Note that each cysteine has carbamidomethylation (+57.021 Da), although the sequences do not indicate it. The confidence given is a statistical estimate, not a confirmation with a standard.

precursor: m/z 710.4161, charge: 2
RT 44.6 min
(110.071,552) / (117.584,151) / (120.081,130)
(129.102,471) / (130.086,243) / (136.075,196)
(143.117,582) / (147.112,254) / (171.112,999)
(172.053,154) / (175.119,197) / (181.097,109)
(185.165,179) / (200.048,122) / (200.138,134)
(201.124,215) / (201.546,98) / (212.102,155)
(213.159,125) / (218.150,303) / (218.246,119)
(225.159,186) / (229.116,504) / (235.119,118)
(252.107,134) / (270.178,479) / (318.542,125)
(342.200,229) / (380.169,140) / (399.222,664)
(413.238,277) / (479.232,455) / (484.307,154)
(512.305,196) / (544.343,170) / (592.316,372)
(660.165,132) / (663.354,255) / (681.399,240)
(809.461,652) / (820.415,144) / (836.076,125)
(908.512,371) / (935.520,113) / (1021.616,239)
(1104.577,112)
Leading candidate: AVVELVGAHNVIAK
ID confidence: very high
PTMs: none | Monoisotopic mass: 1418.8245 Da | Precursor error: -4.9 ppm | Cleavages seen: 9 of 13 | Source protein: Small ribosomal subunit protein uS5 (rpsE, A0A0K2G9K2) | Location: 112-125 | Measured neutral mass: 1418.818 Da
Fragment ions:
(110.071,552) imm(H) / (117.584,151) unknown / (120.081,130) unknown
(129.102,471) y1-H2O / (130.086,243) y1-NH3 / (136.075,196) unknown
(143.117,582) a2 / (147.112,254) y1 / (171.112,999) b2
(172.053,154) unknown / (175.119,197) unknown / (181.097,109) unknown
(185.165,179) internal-LV-CO / (200.048,122) unknown / (200.138,134) y2-H2O
(201.124,215) y2-NH3 / (201.546,98) unknown / (212.102,155) unknown
(213.159,125) internal-LV / (218.150,303) y2 / (218.246,119) unknown
(225.159,186) unknown / (229.116,504) internal-VE / (235.119,118) unknown
(252.107,134) internal-HN / (270.178,479) b3 / (318.542,125) unknown
(342.200,229) internal-VEL / (380.169,140) internal-GAHN / (399.222,664) b4
(413.238,277) unknown / (479.232,455) unknown / (484.307,154) a5
(512.305,196) b5 / (544.343,170) y5 / (592.316,372) unknown
(660.165,132) unknown / (663.354,255) unknown / (681.399,240) y6
(809.461,652) y8 / (820.415,144) unknown / (836.076,125) unknown
(908.512,371) unknown / (935.520,113) unknown / (1021.616,239) y10
(1104.577,112) unknown

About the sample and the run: This one is from Nitrospira moscoviensis. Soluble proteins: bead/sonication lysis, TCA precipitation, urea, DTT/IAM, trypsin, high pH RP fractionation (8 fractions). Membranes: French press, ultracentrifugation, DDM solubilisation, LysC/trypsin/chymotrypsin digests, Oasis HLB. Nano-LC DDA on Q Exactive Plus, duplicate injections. The sample: run type: fraction series; strain: M-1; genome: NZ_CP011801.1; material: cells; medium: NOB mineral salts medium with nitrite; setting: membrane bioreactor, steady state; extract: soluble protein fraction, high pH reversed-phase fractionated; fraction: high pH fraction 6. Proteins were subjected to digestion with trypsin.